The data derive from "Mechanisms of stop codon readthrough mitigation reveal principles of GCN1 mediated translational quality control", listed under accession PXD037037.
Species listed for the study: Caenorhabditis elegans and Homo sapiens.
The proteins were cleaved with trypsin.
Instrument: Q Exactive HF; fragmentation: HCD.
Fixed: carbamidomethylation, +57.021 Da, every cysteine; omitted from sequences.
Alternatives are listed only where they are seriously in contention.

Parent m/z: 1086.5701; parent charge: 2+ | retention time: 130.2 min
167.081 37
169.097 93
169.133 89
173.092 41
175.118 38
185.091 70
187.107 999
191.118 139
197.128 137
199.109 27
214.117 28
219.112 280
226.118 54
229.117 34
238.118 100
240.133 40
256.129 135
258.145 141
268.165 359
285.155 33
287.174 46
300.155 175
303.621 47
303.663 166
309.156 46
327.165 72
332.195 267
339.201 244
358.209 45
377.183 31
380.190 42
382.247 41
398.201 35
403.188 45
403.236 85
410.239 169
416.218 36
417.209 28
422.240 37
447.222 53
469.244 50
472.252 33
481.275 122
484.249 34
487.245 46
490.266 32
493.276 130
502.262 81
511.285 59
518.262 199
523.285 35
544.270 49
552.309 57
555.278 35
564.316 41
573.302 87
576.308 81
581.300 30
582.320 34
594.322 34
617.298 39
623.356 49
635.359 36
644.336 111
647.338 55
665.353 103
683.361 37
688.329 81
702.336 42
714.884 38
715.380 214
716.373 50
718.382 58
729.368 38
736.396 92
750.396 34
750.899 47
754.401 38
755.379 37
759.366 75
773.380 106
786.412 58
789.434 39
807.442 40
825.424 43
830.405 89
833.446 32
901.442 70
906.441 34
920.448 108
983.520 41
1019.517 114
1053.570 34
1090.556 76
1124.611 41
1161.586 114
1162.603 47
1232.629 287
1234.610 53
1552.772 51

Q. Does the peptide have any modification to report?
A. The answer is no.

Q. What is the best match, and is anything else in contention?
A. AFLADPSAFVAAAPVAAATTAAPA - confident

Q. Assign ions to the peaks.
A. y2-H2O = 169.10; y2 = 187.11; a2 = 191.12; int AAA = 214.12; b2 = 219.11; int PSA-H2O = 238.12; y3-H2O = 240.13; int PSA = 256.13; y3 = 258.15; int APV = 268.17; int LAD = 300.16; b3 = 332.20; int AAPV = 339.20; b4 = 403.24; int PVAAA = 410.24; int FLAD = 447.22; a5 = 490.27; int PSAFV = 502.26; int PVAAAT = 511.29; b5 = 518.26; int PSAFVA = 573.30; b7 = 702.34; b8-H2O = 755.38; b8 = 773.38; b9 = 920.45; b10 = 1019.52; b11 = 1090.56; b12 = 1161.59; b13 = 1232.63